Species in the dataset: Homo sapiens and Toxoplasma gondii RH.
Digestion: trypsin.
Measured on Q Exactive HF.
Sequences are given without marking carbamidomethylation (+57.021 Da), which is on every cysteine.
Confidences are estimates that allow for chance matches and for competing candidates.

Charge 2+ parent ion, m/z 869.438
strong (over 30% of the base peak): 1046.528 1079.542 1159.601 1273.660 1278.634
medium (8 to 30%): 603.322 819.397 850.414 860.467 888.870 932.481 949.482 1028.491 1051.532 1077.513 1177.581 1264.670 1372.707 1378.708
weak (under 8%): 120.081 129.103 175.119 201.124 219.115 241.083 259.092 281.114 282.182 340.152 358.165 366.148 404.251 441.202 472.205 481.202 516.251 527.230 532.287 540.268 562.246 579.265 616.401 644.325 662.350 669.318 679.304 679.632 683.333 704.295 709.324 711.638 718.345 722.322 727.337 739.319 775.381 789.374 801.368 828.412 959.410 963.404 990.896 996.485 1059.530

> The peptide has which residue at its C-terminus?
Arginine (R)

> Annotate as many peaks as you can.
1046.53: y10
1273.66: y12
1159.60: y11
932.48: y9
819.40: y8
1372.71: y13
603.32: y6
366.15: b3
718.35: y7
120.08: immonium F
532.29: y5
579.27: b5
789.37: b7-NH3
175.12: y1
219.12: b2

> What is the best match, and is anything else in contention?
#1 FAM(ox)VNINLTDAGTQAR | 99%